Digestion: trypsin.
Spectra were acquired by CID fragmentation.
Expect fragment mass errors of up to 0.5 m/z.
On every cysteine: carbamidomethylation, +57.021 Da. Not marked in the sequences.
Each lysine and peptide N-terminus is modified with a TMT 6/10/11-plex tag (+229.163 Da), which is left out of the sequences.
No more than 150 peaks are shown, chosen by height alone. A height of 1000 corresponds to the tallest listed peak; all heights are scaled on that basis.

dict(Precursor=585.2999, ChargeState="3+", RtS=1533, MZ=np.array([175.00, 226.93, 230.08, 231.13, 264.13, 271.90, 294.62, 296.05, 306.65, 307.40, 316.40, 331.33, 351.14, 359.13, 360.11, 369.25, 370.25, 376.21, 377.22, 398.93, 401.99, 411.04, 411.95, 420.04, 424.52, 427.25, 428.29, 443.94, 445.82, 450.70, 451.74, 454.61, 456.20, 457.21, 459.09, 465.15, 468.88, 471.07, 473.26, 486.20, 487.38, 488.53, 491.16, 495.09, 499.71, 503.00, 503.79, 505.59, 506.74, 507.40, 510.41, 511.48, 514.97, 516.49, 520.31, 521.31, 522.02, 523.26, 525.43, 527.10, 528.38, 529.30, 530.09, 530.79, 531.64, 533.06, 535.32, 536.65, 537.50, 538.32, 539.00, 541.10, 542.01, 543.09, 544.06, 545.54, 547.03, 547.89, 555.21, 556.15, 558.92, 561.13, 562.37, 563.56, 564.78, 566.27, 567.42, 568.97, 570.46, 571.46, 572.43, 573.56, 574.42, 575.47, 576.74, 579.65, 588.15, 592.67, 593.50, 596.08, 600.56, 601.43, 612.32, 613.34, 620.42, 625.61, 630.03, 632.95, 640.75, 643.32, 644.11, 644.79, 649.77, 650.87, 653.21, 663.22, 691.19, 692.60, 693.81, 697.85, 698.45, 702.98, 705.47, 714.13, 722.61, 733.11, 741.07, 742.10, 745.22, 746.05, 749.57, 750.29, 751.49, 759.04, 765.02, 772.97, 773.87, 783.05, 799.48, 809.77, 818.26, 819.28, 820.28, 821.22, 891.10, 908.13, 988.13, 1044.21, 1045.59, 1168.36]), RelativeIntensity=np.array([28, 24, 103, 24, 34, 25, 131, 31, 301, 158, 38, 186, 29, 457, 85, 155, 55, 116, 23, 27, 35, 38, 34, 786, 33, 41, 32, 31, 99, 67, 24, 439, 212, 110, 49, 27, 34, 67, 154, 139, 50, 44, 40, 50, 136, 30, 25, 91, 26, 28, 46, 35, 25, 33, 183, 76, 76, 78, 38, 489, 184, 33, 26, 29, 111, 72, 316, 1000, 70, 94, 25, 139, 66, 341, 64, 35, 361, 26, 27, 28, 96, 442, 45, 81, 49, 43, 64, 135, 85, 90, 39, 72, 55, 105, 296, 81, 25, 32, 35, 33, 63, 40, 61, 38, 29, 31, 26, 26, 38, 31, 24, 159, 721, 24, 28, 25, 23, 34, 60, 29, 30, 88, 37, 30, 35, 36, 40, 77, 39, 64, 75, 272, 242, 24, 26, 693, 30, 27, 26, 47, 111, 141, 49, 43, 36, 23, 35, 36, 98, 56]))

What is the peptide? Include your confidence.
EPVPPS(+79.97)PESRPPR - 98%

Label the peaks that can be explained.
y1 (175.00), y5(2+) (306.65), b1 (359.13), b1+i (360.11), y3 (369.25), y3+i (370.25), y7(2+) (420.04), b2 (456.20), a3 (527.10), b3 (555.21), y5 (612.32), b10-H3PO4(2+) (644.79), y11(2+) (649.77)

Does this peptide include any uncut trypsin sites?
No missed sites.

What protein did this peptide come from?
Acyl-Coenzyme A binding domain containing 4 (Acbd4, Q80X94), residues 159 to 171.

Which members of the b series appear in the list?
b1, b2 and b3.